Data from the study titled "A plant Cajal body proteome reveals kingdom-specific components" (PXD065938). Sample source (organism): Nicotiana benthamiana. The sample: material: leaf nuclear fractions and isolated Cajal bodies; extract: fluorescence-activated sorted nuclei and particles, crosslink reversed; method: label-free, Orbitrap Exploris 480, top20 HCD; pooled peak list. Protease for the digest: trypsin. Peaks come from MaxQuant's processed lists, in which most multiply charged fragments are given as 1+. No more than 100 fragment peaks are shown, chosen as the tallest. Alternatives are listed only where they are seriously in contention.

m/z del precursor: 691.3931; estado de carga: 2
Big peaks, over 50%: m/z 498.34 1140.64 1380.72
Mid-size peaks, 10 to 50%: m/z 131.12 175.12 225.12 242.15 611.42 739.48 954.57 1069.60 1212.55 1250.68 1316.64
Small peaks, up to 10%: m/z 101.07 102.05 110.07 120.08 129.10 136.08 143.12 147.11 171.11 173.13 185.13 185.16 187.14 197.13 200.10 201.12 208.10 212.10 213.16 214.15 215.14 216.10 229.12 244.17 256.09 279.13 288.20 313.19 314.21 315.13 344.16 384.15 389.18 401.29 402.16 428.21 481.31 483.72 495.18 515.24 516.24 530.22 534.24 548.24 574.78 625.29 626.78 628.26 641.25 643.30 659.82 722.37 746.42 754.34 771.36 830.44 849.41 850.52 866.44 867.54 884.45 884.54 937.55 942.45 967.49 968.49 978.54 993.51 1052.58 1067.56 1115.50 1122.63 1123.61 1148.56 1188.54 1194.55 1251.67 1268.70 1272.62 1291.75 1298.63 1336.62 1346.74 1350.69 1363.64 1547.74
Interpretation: LQADSQQIPLLR
ID confidence: 99%
Alternatives: n/a
Formula: C60H104N18O19 | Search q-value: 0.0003 | Order not fixed by the main ion series: none
Interpreted peaks: 175.12 [y1] | 288.20 [y2] | 401.29 [y3] | 498.34 [y4] | 611.42 [y5] | 739.48 [y6] | 867.54 [y7] | 954.57 [y8] | 1069.60 [y9] | 1140.64 [y10] | 1268.70 [y11] | 242.15 [b2] | 313.19 [b3] | 428.21 [b4] | 515.24 [b5] | 643.30 [b6] | 771.36 [b7] | 884.45 [b8] | 481.31 [y4-NH3] | 850.52 [y7-NH3] | 937.55 [y8-NH3] | 1052.58 [y9-NH3] | 1122.63 [y10-H2O] | 1123.61 [y10-NH3] | 1250.68 [y11-H2O] | 1251.67 [y11-NH3] | 225.12 [b2-NH3] | 625.29 [b6-H2O] | 754.34 [b7-NH3] | 866.44 [b8-H2O] | 214.15 [a2] | 200.10 [int. QA] | 216.10 [int. SQ] | 315.13 [int. QAD] | 344.16 [int. SQQ] | 402.16 [int. QADS] | 101.07 [Q immonium]